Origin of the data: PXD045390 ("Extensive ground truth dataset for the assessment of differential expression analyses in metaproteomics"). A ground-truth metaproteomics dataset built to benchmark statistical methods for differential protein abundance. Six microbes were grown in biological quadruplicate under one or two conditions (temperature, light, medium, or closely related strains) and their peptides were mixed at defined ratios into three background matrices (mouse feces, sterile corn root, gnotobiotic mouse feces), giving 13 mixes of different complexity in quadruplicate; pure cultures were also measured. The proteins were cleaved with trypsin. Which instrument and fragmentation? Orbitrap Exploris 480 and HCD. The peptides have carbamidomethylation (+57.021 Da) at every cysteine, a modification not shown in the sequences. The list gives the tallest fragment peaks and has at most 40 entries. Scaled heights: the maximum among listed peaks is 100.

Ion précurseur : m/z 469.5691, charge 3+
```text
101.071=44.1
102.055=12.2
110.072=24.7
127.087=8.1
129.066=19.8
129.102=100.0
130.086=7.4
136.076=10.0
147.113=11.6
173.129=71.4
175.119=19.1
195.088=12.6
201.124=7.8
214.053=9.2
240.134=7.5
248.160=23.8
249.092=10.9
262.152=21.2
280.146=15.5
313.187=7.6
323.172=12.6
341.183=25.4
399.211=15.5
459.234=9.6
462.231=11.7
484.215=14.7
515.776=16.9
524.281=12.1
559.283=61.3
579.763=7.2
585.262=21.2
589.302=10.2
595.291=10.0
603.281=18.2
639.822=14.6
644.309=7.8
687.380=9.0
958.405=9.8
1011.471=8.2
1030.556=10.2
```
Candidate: GATM[+15.9949]LTEKPAESR
Confidence: 0.99
Other possibilities: none
Mods: oxidation on M4
Formula: C57H99N17O22S
Calculated monoisotopic mass: 1405.6871 Da
Mass error: -1.2 ppm
Intensity explained: 37%
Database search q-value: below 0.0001
Neutral mass: 1405.685 Da
Order not shown by the fragments: G1-A2, T6-E7, A10-E11
Interpreted peaks:
- a2, 101.07
- immonium E, 102.06
- b2, 129.07
- y1, 175.12
- y2, 262.15
- y5(2+), 280.15
- y8(2+), 459.23
- y4, 462.23
- y9(2+), 515.78
- y5, 559.28
- y10(2+), 589.30
- y11(2+), 639.82
- y6, 687.38
- y9, 1030.56